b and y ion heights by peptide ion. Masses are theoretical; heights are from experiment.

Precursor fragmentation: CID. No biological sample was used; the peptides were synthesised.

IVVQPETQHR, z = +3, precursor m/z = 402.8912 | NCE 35
<peaks>
497.76;999 y8^2
213.16;200 b2
767.38;150 y6
547.29;140 y9^2
537.34;50 b5
440.24;40 y3
312.18;20 y2
541.28;10 y4
</peaks>

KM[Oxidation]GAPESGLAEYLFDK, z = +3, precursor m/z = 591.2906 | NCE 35
<peaks>
571.79;999 y10^2
814.40;929 y6
885.44;869 y7
444.22;849 b9^2
682.33;809 b13^2
409.21;689 y3
479.74;659 b10^2
685.36;639 y5
813.38;549 b15^2
544.26;480 b11^2
404.20;450 b4
625.79;450 b12^2
755.87;360 b14^2
522.29;300 y4
443.22;250 y7^2
887.43;220 b9
774.35;200 b8
262.14;150 y2
528.27;150 y9^2
684.84;150 y12^2
499.76;140 y8^2
501.25;120 b5
748.87;110 y14^2
630.29;90 b6
717.32;80 b7
387.68;50 b8^2
822.38;50 y15^2
998.52;50 y8
276.14;30 b2
359.17;30 b7^2
407.70;30 y6^2
958.47;30 b10
636.31;20 y11^2
720.36;20 y13^2
1055.54;20 y9
315.65;10 b6^2
343.18;10 y5^2
</peaks>

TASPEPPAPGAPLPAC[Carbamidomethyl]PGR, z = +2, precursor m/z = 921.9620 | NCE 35
<peaks>
679.36;999 y14^2
792.40;470 y16^2
1092.56;390 y11
835.92;260 y17^2
751.36;240 b8
657.31;190 y6
680.33;170 b7
867.45;150 y8
1186.61;120 b13
1357.70;120 y14
976.47;90 b11
1514.73;50 b16
329.19;40 y3
486.22;30 b5
489.22;30 y4
905.44;30 b10
1260.65;30 y13
1354.70;20 b15
</peaks>

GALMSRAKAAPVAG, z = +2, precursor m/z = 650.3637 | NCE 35
<peaks>
957.53;999 b10
613.37;430 y7
815.46;320 b8
343.20;310 y4
577.33;280 b12^2
886.49;280 b9
586.33;90 y12^2
616.32;90 b6
687.36;90 b7
414.23;80 y5
527.79;70 b11^2
927.54;70 y10
242.15;60 b3
344.18;40 b7^2
479.27;40 b10^2
485.27;40 y6
529.79;40 y11^2
1058.58;40 y11
684.40;30 y8
373.19;20 b4
443.75;20 b9^2
464.27;20 y10^2
621.85;20 y13^2
840.51;20 y9
460.22;10 b5
</peaks>

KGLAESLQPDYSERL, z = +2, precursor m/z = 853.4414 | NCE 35
<peaks>
879.42;999 y7
667.34;569 y5
827.46;410 b8
1207.60;290 y10
1039.54;280 b10
1007.48;270 y8
1120.56;150 y9
668.82;140 y11^2
699.40;140 b7
787.89;120 b14^2
1336.64;110 y11
1577.78;90 y14
499.29;80 b5
1407.68;80 y12
504.28;60 y4
782.37;50 y6
370.24;40 b4
586.32;40 b6
1202.61;40 b11
288.20;30 y2
1418.68;30 b13
789.39;20 y14^2
1520.76;20 y13
299.21;10 b3
417.25;10 y3
</peaks>

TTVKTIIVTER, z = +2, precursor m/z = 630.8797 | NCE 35
<peaks>
831.49;999 y7
617.36;370 y5
730.45;310 y6
480.30;250 y8^2
529.83;190 y9^2
959.59;190 y8
504.28;180 y4
405.21;130 y3
531.31;120 b5
430.27;80 b4
543.82;70 b10^2
757.48;70 b7
580.36;60 y10^2
644.40;60 b6
1058.66;60 y9
203.10;30 b2
309.18;30 y5^2
428.78;30 b8^2
856.55;30 b8
1086.64;30 b10
302.17;20 b3
322.70;10 b6^2
416.25;10 y7^2
</peaks>

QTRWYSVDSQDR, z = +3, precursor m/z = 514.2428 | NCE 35
<peaks>
620.26;999 y5
505.24;719 y4
719.33;200 y6
461.23;170 b7^2
806.36;170 y7
403.69;120 y7^2
418.20;120 y3
360.17;110 y6^2
735.36;110 b5
656.31;100 y10^2
411.70;80 b6^2
822.39;80 b6
310.64;70 y5^2
562.26;70 b9^2
626.29;70 b10^2
706.83;70 y11^2
368.18;60 b5^2
485.22;60 y8^2
175.12;50 y1
290.15;50 y2
253.12;40 y4^2
386.21;40 b3
572.29;40 b4
683.80;40 b11^2
921.46;30 b7
286.65;20 b4^2
578.26;20 y9^2
230.11;10 b2
</peaks>

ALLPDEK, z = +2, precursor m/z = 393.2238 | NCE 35
<peaks>
601.32;999 y5
488.24;669 y4
185.13;370 b2
298.21;320 b3
301.16;120 y5^2
276.16;80 y2
510.29;60 b5
357.71;20 y6^2
</peaks>